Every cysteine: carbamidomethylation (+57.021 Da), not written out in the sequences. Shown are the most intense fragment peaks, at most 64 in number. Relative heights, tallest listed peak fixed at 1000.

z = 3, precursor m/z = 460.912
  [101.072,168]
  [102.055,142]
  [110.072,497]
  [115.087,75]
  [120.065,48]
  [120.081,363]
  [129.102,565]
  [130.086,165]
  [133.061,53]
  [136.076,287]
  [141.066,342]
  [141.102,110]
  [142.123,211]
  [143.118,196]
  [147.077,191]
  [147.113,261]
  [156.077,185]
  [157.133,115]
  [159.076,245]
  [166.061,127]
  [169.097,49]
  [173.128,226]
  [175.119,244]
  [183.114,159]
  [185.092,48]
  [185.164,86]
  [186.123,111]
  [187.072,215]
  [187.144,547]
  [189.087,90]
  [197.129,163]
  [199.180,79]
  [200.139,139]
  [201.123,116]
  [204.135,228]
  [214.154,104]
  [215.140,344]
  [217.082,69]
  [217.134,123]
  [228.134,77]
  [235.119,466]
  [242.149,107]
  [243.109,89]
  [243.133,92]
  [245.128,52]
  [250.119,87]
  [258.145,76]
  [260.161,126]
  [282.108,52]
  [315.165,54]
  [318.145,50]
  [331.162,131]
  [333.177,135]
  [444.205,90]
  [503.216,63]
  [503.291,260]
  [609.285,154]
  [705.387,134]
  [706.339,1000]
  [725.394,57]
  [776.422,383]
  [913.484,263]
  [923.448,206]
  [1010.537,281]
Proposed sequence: ADALPHASSAATIR [high]
Modifications: none; Chemical formula: C58H97N19O20; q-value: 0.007; From protein: von Willebrand factor A domain-containing protein 5B2 (Vwa5b2, Q3UR50); Neutral mass: 1379.714 Da
Labelled peaks:
  [101.072,168] [unassigned]
  [102.055,142] [unassigned]
  [110.072,497] [imm. H]
  [115.087,75] [unassigned]
  [120.065,48] [unassigned]
  [120.081,363] [unassigned]
  [129.102,565] [unassigned]
  [130.086,165] [unassigned]
  [133.061,53] [unassigned]
  [136.076,287] [unassigned]
  [141.066,342] [unassigned]
  [141.102,110] [unassigned]
  [142.123,211] [unassigned]
  [143.118,196] [unassigned]
  [147.077,191] [unassigned]
  [147.113,261] [unassigned]
  [156.077,185] [unassigned]
  [157.133,115] [unassigned]
  [159.076,245] [a2]
  [166.061,127] [unassigned]
  [169.097,49] [unassigned]
  [173.128,226] [unassigned]
  [175.119,244] [y1]
  [183.114,159] [unassigned]
  [185.092,48] [unassigned]
  [185.164,86] [unassigned]
  [186.123,111] [y3-H2O^2]
  [187.072,215] [b2]
  [187.144,547] [unassigned]
  [189.087,90] [unassigned]
  [197.129,163] [unassigned]
  [199.180,79] [unassigned]
  [200.139,139] [unassigned]
  [201.123,116] [unassigned]
  [204.135,228] [unassigned]
  [214.154,104] [unassigned]
  [215.140,344] [unassigned]
  [217.082,69] [unassigned]
  [217.134,123] [unassigned]
  [228.134,77] [unassigned]
  [235.119,466] [unassigned]
  [242.149,107] [unassigned]
  [243.109,89] [unassigned]
  [243.133,92] [unassigned]
  [245.128,52] [unassigned]
  [250.119,87] [unassigned]
  [258.145,76] [unassigned]
  [260.161,126] [unassigned]
  [282.108,52] [unassigned]
  [315.165,54] [unassigned]
  [318.145,50] [unassigned]
  [331.162,131] [unassigned]
  [333.177,135] [unassigned]
  [444.205,90] [unassigned]
  [503.216,63] [unassigned]
  [503.291,260] [unassigned]
  [609.285,154] [unassigned]
  [705.387,134] [y7]
  [706.339,1000] [unassigned]
  [725.394,57] [unassigned]
  [776.422,383] [y8]
  [913.484,263] [y9]
  [923.448,206] [unassigned]
  [1010.537,281] [y10]

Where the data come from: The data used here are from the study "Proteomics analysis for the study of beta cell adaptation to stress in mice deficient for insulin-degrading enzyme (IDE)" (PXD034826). Organism of origin: Mus musculus. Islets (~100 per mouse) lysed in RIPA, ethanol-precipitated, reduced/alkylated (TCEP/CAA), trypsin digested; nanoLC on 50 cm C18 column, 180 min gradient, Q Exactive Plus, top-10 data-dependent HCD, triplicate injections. Cleaved with trypsin. These are deconvoluted peaks, so an ion of higher charge, the precursor included, can appear at its 1+ m/z.